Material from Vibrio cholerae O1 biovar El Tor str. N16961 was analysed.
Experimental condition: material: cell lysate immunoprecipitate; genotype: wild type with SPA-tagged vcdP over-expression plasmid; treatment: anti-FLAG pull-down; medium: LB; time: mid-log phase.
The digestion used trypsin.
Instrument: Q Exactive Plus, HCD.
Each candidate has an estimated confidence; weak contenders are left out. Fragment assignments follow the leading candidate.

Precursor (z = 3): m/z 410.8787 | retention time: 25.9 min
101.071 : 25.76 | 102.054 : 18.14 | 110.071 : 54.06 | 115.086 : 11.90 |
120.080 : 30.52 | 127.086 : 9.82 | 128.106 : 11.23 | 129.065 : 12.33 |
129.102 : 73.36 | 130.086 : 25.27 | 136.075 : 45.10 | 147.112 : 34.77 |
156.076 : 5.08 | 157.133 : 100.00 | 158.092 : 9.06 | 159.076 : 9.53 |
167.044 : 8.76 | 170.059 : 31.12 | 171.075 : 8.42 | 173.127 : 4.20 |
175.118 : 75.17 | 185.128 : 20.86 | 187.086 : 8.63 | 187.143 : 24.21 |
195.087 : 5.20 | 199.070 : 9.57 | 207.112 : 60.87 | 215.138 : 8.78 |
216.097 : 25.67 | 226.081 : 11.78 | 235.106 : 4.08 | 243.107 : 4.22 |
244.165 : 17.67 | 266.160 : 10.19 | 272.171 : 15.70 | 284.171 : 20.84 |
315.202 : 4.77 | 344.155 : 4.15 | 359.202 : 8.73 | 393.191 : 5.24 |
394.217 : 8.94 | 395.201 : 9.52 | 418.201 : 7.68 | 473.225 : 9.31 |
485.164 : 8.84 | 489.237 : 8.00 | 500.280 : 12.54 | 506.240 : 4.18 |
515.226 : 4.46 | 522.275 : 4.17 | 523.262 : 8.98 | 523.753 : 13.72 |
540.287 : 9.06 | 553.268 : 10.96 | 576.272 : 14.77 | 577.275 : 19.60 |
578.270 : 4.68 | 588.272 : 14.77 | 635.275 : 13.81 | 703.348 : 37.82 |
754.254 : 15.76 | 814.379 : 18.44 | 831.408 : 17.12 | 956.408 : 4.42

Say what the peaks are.
| m/z | ion |
|---|---|
| 101.071 | imm. Q |
| 110.071 | imm. H |
| 129.102 | y1-18 |
| 130.086 | y1-17 |
| 136.075 | imm. Y |
| 147.112 | y1 |
| 157.133 | a2 |
| 185.128 | b2 |
| 266.160 | y2-18 |
| 284.171 | y2 |
| 344.155 | internal TNQ |
| 394.217 | y3-18 |
| 395.201 | y3-17 |
| 473.225 | y7(2+) |
| 522.275 | y4-18 |
| 523.262 | y4-17 |
| 523.753 | y8(2+) |
| 540.287 | y4 |
| 703.348 | y5 |
| 814.379 | y6-17 |
| 831.408 | y6 |

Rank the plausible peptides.
ALTNQYQQHK
Confidence in the match: 0.99
Also possible: nothing close

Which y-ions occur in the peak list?
y1, y2, y4, y5, y6, y7 and y8.